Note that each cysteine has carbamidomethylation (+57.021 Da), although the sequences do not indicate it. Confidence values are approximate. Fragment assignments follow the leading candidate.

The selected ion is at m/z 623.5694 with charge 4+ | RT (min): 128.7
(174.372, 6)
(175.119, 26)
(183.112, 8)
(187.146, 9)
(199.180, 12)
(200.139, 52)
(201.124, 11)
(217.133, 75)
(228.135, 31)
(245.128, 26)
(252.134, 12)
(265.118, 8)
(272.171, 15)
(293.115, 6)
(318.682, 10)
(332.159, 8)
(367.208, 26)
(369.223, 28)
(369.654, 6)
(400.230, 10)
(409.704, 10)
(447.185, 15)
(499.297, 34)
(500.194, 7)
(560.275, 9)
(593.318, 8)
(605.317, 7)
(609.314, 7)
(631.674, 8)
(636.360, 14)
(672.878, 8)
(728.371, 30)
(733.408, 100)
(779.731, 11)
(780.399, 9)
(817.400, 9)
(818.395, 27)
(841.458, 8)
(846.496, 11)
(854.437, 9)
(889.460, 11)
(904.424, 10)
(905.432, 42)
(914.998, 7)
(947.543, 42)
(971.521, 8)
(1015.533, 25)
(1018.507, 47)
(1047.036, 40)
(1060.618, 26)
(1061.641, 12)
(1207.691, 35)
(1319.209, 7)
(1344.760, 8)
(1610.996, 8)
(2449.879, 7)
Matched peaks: 175.12 (y1 +R), 272.17 (y2 +P), 400.23 (y3 +Q), 499.30 (y4 +V), 636.36 (y5 +H), 318.68 (y5(2+)), 733.41 (y6 +P), 367.21 (y6(2+)), 846.50 (y7 +L), 947.54 (y8 +T), 1060.62 (y9 +I), 1207.69 (y10 +F), 1344.76 (y11 +H), 672.88 (y11(2+)), 889.46 (y15(2+)), 1047.04 (y18(2+) +SDL), 779.73 (y20(3+) +PF), 609.31 (y21(4+) +P), 252.13 (b3 +GPP), 200.14 (int(VQ-CO)), 217.13 (int(PF-CO)), 228.14 (int(VQ)), 245.13 (int(PF)), 332.16 (int(PFS)), 447.19 (int(PFSD)), 500.19 (int(SM(ox)QH)), 560.28 (int(PFSDL))
Peptide matches: {"GPPFSDLASM(ox)QHFITLPHVQPR": "secure, 99%"}
Modifications: oxidation on M10
Theoretical neutral mass: 2490.2478 Da
Precursor mass error: +0.3 ppm
Intensity explained: 63%
Bonds covered: 16 of 21
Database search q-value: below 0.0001
Protein match: Protein Shroom2 (Shroom2, A2ALU4)
Protein positions: 343-364
Species: Mus musculus
Measured neutral mass: 2490.248 Da

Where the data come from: Source species: Mus musculus. The study asks how Anks3 mediates cilia-dependent polycystin signaling in the kidney. Anks3 was immunoprecipitated from primary kidney cell cultures of an inducible Pkd1 conditional mouse line, with (Pkd1 knockout) or without (wild type) in vitro doxycycline induction, three mice each. The Anks3 interactors and phosphorylation changes were compared by label-free proteomics. Recorded for this sample: strain: Pkd1 flox/flox; Pax8rtTA; TetOCre; material: primary kidney cell culture; extract: anti-Anks3 immunoprecipitate, 75 kDa gel band. The digesting enzyme was trypsin. Data acquired on Q Exactive Plus.